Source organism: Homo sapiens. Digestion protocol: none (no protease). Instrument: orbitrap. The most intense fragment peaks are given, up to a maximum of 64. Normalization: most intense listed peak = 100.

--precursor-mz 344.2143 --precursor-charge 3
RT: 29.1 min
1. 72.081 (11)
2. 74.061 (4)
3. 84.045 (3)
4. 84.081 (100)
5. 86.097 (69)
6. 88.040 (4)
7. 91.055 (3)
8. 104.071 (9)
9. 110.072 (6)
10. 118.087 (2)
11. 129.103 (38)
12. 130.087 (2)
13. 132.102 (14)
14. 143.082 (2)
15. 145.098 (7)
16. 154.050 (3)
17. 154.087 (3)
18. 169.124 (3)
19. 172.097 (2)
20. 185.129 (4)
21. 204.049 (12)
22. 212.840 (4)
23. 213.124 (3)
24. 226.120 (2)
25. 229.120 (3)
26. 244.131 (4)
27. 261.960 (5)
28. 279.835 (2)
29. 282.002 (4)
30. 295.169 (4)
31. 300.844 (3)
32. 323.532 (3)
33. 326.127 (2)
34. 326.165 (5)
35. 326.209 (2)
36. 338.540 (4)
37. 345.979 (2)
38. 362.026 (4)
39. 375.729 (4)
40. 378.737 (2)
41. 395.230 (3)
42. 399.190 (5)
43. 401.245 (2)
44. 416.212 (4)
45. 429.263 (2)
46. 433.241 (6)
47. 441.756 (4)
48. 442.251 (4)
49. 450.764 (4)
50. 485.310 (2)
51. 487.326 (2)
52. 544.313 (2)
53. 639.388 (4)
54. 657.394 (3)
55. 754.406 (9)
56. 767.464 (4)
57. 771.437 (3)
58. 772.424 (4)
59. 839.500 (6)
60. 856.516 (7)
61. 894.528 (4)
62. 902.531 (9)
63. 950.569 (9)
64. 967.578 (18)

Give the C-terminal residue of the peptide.
Leucine or isoleucine, symbol L/I.

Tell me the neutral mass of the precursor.
First m/z − 1.00728, then × 3: 1029.621 Da.

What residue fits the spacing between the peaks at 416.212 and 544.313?
The spacing comes out at 128.101. That corresponds to lysine (K), residue mass 128.095.

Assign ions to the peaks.
- 132.10: y1 +L
- 487.33: y4 +KLN
- 401.25: y7^2 +ADK
- 902.53: y8 +T
- 416.21: b4
- 544.31: b5 +K
- 229.12: y2-NH3
- 213.12: b2-NH3
- 399.19: b4-NH3
- 441.76: b8-NH3^2
- 338.54: precursor-NH3^3
- 485.31: DKKL internal
- 74.06: Imm-T
- 84.08: Imm-K-NH3
- 86.10: Imm-L/I
- 88.04: Imm-D

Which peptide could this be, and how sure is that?
#1 KTADKKLNL | 99%

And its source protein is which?
Activity-dependent neuroprotector homeobox protein (ADNP, Q9H2P0), residues 860 to 868.